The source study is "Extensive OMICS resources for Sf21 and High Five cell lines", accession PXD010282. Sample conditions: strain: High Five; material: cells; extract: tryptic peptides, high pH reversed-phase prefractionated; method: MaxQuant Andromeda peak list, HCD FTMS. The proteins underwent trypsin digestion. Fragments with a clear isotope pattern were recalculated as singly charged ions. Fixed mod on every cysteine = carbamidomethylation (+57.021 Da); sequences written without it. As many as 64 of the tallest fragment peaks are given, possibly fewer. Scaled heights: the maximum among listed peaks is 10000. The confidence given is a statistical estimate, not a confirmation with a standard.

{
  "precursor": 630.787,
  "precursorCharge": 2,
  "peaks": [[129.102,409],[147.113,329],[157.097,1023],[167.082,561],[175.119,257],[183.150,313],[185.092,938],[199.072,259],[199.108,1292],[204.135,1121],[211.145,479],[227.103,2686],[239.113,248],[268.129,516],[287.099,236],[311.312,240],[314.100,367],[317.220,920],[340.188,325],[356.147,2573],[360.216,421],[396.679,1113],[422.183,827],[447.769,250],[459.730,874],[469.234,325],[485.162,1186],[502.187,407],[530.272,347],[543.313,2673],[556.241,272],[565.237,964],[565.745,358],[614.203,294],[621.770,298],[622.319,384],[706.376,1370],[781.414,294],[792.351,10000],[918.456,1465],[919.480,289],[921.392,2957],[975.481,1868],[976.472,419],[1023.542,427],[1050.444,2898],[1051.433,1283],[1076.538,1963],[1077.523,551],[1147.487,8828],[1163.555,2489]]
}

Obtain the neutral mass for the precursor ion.
The m/z less the proton mass (1.00728), all multiplied by 2, is 1259.559 Da.

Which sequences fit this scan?
* IPEEPCLSCR | 0.99

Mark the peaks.
792.351	y6
1147.487	y9
921.392	y7
1050.444	y8
227.103	int PE
356.147	int PEE
199.108	int PE-CO
396.679	y6 2+
565.237	y9-H2O 2+
422.183	y3
211.145	b2
469.234	b4
340.188	b3
183.150	a2
175.119	y1

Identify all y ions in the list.
y1, y3, y6, y7, y8 and y9.

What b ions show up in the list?
b2, b3 and b4.

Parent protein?
BMP-binding endothelial regulator protein isoform X1 (LOC118267246, A0A9R0E4X5, Spodoptera frugiperda), residues 202 to 211 (other genes whose proteins hold it: 2).

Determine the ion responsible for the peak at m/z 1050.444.
The m/z 1050.444 peak is y8, meaning the last 8 residues (EEPCLSCR), charge 1+.